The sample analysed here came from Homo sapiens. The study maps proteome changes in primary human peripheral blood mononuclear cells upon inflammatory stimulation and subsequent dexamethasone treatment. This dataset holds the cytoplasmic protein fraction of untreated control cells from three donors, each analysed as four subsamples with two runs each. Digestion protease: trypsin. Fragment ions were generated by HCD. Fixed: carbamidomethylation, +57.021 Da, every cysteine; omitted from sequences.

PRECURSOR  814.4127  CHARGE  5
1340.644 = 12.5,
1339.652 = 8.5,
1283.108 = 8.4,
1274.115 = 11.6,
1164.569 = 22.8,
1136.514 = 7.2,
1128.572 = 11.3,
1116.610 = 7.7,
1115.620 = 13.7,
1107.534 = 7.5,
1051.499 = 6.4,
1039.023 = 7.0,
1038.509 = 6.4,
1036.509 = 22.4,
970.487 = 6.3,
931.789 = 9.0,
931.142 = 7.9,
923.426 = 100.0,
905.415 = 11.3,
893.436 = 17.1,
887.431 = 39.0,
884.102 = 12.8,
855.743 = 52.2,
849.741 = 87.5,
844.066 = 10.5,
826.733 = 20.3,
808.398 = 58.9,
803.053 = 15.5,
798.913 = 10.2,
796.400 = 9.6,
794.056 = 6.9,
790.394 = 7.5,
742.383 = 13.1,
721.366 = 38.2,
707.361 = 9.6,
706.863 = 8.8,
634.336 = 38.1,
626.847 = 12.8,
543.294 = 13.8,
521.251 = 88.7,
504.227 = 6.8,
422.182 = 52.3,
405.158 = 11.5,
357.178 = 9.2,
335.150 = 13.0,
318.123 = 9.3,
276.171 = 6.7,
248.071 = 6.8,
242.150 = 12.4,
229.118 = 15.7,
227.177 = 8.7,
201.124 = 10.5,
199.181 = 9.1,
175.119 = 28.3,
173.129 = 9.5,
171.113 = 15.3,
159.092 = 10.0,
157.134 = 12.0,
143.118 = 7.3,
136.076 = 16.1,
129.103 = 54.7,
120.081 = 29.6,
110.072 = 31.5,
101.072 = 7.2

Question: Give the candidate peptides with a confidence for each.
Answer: KFIGNPFTPLHCAIINDHGNCASLLLGAIDSSIVSCR (near certain, 99%)

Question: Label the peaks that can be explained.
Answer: 175.119: y1+; 335.150: y2+; 422.182: y3+; 521.251: y4+; 634.336: y5+; 721.366: y6+; 808.398: y7+; 923.426: y8+; 1036.509: y9+; 1164.569: y11+; 276.171: b2+; 1115.620: b10+; 626.847: b11++; 706.863: b12++; 742.383: b13++; 803.053: b21+++; 826.733: b22+++; 1283.108: b23++; 855.743: b23+++; 1339.652: b24++; 893.436: b24+++; 318.123: y2-NH3+; 405.158: y3-NH3+; 504.227: y4-NH3+; 790.394: y7-H2O+; 905.415: y8-H2O+; 543.294: b5-NH3+; 1274.115: b23-H2O++; 143.118: internal IG-CO; 171.113: internal IG; 173.129: internal SL-CO; 199.181: internal II-CO; 201.124: internal SL; 227.177: internal II; 229.118: internal ID; 242.150: internal LGA; 248.071: internal SC; 357.178: internal GAID; 110.072: imm(H); 120.081: imm(F); 707.361: b12++ isotope

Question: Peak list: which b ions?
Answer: b2, b10, b11, b12, b13, b21, b22, b23 and b24.

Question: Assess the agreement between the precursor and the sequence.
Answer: theoretical_mz=814.4109; error=+2.3 ppm.